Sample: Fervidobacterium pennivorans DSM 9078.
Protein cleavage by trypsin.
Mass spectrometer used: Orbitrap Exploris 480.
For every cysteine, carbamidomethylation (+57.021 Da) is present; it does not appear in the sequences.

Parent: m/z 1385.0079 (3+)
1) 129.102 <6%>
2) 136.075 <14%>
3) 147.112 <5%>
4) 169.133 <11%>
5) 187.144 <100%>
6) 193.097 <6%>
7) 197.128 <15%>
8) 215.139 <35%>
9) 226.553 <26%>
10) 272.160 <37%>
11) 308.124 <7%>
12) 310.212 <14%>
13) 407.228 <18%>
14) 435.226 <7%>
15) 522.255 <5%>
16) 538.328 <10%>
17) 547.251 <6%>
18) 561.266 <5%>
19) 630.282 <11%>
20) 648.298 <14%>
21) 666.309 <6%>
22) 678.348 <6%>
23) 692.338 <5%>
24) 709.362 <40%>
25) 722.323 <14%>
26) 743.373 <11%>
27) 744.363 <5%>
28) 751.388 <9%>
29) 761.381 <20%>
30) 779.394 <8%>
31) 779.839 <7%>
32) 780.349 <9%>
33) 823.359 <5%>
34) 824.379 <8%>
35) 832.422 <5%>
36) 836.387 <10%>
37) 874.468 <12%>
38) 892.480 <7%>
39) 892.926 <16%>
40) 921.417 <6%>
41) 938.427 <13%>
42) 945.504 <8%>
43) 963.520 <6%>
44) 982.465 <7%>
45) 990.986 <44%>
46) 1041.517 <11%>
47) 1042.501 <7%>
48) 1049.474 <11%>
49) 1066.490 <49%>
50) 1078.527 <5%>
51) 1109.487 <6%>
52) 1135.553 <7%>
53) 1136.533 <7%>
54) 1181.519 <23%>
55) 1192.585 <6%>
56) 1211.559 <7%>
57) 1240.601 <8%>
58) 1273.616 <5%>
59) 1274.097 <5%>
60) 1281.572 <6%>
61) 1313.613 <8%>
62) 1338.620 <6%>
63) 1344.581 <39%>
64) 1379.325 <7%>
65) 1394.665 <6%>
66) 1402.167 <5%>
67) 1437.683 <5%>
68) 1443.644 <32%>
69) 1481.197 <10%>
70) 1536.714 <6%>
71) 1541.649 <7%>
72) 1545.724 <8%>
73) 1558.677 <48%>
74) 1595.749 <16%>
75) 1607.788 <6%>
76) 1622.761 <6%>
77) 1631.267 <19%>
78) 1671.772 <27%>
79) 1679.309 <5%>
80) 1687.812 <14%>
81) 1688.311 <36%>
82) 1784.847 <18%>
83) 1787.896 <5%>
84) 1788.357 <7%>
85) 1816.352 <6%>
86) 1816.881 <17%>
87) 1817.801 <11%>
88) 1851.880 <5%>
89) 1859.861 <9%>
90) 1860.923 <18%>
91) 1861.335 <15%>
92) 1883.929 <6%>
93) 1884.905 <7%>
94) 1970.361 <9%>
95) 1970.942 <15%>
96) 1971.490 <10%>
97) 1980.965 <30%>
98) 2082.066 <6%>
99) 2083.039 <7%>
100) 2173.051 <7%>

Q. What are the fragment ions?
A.
- y1 +K, 147.112
- y5, 709.362
- y6 +D, 824.379
- y7 +N, 938.427
- y8 +Q, 1066.490
- y9 +D, 1181.519
- y10 +Y, 1344.581
- y11 +V, 1443.644
- y11++, 722.323
- y12 +D, 1558.677
- y12++, 779.839
- y13 +I, 1671.772
- y13++, 836.387
- y14 +L, 1784.847
- y14++, 892.926
- y16 +PV, 1980.965
- y16++, 990.986
- y17++ +T, 1041.517
- y23++, 1402.167
- y24++ +A, 1437.683
- y25++ +S, 1481.197
- y27++ +TQ, 1595.749
- y28++ +A, 1631.267
- y29++ +L, 1687.812
- b2 +TI, 215.139
- b3 +G, 272.160
- b4 +Y, 435.226
- b5 +S, 522.255
- b7 +GS, 666.309
- b8 +I, 779.394
- b9 +L, 892.480
- b10 +A, 963.520
- b18, 1883.929
- b21 +GMT, 2173.051
- b22++ +P, 1135.553
- y1-H2O, 129.102
- y5-NH3, 692.338
- y7-NH3, 921.417
- y8-NH3, 1049.474
- y12-NH3, 1541.649
- y16-NH3++, 982.465
- y26-NH3++, 1536.714
- y28-NH3++, 1622.761
- y29-NH3++, 1679.309
- b2-H2O, 197.128
- b6-H2O, 561.266
- b7-H2O, 648.298
- b8-H2O, 761.381
- b9-H2O, 874.468
- b10-H2O, 945.504
- b21-NH3++, 1078.527
- a2, 187.144
- a4, 407.228
- p-NH3+++, 1379.325
- internal-GYS, 308.124
- internal-PVL, 310.212
- immonium Y, 136.075
- y29++ iso1, 1688.311

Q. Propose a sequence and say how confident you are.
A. TIGYSGSILATQSAKEFEGMTPVLIDVYDQNDNRYEK
P(correct): 99%